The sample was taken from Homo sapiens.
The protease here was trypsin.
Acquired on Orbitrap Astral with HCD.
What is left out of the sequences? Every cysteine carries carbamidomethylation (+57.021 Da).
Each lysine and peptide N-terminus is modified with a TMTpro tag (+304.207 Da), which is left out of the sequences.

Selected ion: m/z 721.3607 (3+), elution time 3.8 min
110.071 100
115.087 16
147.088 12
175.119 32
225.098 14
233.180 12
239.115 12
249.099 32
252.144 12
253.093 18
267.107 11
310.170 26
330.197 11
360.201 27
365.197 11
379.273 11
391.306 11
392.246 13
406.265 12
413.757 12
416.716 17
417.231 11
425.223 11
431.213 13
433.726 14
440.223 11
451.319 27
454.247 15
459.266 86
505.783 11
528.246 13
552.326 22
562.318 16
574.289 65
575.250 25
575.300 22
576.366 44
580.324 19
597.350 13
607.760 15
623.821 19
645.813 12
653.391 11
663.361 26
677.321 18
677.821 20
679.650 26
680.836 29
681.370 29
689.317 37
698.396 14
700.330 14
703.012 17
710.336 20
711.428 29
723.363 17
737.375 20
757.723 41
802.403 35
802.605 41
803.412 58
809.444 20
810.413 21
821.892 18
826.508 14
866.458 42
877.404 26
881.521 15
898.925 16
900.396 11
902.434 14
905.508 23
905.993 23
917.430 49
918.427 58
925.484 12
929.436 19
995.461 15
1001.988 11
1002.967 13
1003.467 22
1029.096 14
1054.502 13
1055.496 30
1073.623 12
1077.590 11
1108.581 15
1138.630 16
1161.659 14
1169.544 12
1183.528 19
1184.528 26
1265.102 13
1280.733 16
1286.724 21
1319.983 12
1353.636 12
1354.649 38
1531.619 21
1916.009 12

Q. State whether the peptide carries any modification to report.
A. No, there is none to report.

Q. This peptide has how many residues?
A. It has 17 residues.

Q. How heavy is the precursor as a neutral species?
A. 2161.060 Da, calculated as (m/z − 1.00728) × 3.

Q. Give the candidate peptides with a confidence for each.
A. STSTQGLEHDLDDVNAR
ID confidence: high, 99%

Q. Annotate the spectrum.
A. y1 at 175.12 | y3 at 360.20 | y4 at 459.27 | y5 at 574.29 | y6 at 689.32 | y7 at 802.40 | y8 at 917.43 | y9 at 1054.50 | y10 at 1183.53 | y12 at 1353.64 | y12^2 at 677.32 | b1 at 392.25 | b3 at 580.32 | b4 at 681.37 | b5 at 809.44 | b6 at 866.46 | b8 at 1108.58 | b10^2 at 680.84 | b11^2 at 737.38 | y8-NH3 at 900.40 | y16-NH3^2 at 877.40 | b3-H2O at 562.32 | b4-H2O at 663.36 | a3 at 552.33 | H immonium at 110.07 | y12^2 13C at 677.82 | y10 13C at 1184.53

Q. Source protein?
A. Dystonin (DST, Q03001), residues 5356 to 5372.